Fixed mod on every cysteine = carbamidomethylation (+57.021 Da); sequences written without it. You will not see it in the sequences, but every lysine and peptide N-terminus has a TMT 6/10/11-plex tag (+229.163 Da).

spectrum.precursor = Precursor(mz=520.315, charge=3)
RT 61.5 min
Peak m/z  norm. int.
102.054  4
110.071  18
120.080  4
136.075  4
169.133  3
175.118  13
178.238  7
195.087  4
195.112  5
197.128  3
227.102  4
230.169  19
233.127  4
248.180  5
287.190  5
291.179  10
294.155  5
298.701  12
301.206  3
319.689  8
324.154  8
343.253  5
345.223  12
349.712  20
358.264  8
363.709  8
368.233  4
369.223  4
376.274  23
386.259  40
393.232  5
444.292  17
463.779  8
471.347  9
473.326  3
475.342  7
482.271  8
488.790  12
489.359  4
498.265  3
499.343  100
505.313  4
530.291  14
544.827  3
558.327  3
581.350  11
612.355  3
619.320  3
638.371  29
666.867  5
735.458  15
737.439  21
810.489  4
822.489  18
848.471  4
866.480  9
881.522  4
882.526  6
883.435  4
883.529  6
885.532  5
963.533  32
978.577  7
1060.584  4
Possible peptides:
* GVIPPEVGHVAVR: 99%
Chemical formula: C68[13C]4H120N19[15N]O18 | Share of listed intensity explained: 67% | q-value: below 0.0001 | Protein's organism: Felis catus | Stretches of unproven order: A11-V12
Fragment matches: 102.054: imm E | 110.071: imm H | 175.118: y1 | 195.087: int GH | 195.112: int PP | 227.102: int PE | 230.169: tag ion | 287.190: b1 | 291.179: y5^2 | 294.155: int VGH | 319.689: y6^2 | 324.154: int PPE | 345.223: y3 | 358.264: a2 | 369.223: y7^2 | 386.259: b2 | 444.292: y4 | 471.347: a3 | 482.271: y9^2 | 499.343: b3 | 558.327: b9^2 | 581.350: y5 | 619.320: int PEVGHV | 638.371: y6 | 737.439: y7 | 822.489: b6 | 848.471: y8-H2O | 866.480: y8 | 963.533: y9 | 978.577: b8 | 1060.584: y10

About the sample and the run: This sample is of Felis catus origin. Experimental condition: material: kidney cortex. Digested with trypsin. Tandem mass spectra were obtained on Orbitrap Fusion Lumos.